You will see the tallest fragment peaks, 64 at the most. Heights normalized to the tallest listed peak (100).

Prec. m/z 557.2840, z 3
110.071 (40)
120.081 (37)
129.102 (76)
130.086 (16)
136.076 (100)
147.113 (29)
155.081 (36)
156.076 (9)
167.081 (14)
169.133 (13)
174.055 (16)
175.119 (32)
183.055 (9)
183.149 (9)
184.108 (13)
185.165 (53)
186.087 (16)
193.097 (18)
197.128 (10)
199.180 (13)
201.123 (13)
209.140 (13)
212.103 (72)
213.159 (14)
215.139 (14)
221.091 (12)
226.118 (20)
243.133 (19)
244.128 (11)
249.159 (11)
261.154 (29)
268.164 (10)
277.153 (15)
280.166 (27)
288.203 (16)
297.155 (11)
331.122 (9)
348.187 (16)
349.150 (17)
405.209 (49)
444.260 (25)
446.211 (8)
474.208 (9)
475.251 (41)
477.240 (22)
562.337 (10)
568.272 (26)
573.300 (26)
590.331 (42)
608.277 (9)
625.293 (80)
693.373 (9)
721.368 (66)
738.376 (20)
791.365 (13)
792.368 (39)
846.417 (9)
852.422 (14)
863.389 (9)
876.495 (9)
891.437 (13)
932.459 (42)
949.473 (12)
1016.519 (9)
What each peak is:
147.113 y1
261.154 y2
348.187 y3
405.209 y4
568.272 y5
625.293 y6
738.376 y7
852.422 y8
949.473 y9
477.240 b4
590.331 b5
721.368 b6
932.459 b8
129.102 y1-H2O
130.086 y1-NH3
244.128 y2-NH3
297.155 b3-NH3
573.300 b5-NH3
562.337 a5
693.373 a6
184.108 internal PN-CO
186.087 internal GQ
193.097 internal GY-CO
212.103 internal PN
221.091 internal GY
249.159 internal YL-CO
277.153 internal YL
349.150 internal GQY
136.076 immonium Y
First choice: KGQYLMPNIGYGSNK
Est. probability: 0.99
PTMs: none
Chemical formula: C74H116N20O22S
Matched intensity: 58%
Cleavages seen: 11 of 14
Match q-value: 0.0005
Neutral mass: 1668.830 Da
Order not fixed by the main ion series: K1-Y4

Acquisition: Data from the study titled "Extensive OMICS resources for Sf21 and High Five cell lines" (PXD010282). The study's record names Spodoptera frugiperda and Trichoplusia ni. The protein sample was treated with trypsin for digestion. The peak lists were processed by MaxQuant, which moves fragments of known charge to their 1+ m/z.